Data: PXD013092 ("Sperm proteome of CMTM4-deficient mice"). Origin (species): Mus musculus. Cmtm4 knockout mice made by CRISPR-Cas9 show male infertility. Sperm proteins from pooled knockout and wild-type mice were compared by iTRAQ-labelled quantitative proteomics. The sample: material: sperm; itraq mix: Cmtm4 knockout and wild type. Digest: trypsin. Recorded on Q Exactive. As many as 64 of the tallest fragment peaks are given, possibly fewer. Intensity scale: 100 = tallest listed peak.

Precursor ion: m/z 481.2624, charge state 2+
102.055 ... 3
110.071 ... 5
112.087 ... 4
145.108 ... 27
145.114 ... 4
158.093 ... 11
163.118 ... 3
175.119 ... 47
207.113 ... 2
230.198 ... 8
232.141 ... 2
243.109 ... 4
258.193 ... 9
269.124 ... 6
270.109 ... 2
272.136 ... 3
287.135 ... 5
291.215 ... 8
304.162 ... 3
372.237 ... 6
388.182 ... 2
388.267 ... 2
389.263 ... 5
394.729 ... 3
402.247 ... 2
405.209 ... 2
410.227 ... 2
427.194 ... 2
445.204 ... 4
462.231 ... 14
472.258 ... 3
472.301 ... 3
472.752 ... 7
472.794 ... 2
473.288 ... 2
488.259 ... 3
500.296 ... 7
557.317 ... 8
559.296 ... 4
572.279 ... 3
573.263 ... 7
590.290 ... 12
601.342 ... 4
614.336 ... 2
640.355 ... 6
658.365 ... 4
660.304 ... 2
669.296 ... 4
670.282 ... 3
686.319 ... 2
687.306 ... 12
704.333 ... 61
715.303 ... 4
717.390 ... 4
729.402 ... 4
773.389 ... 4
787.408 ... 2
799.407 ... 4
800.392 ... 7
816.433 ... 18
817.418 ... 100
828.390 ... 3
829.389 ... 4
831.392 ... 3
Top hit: [iTRAQ4plex]-LNQGTER (confidence 0.99)
Modified residues: an iTRAQ 4-plex tag on the N-terminus | Elemental formula: C36[13C]3H68N13[15N]O14 | Monoisotopic mass: 960.5110 Da | Matched intensity: 55% | Cleavages seen: 6 of 6 | From protein: NADPH--cytochrome P450 reductase (Por, P37040) | Species: Mus musculus | Neutral mass: 960.510 Da
Assignments: E immonium 102.055, R-NH3 immonium 112.087, intact tag 145.108, y1-NH3 158.093, y1 175.119, a1 230.198, int NQ 243.109, b1 258.193, y2-NH3 287.135, y2 304.162, b2 372.237, y3-NH3 388.182, y3 405.209, y4-NH3 445.204, y4 462.231, precursor-H2O(2+) 472.258, a3 472.301, precursor-NH3(2+) 472.752, b3 500.296, b4 557.317, y5-H2O 572.279, y5-NH3 573.263, y5 590.290, b5-H2O 640.355, b5 658.365, y6-H2O 686.319, y6-NH3 687.306, y6 704.333, b6 787.408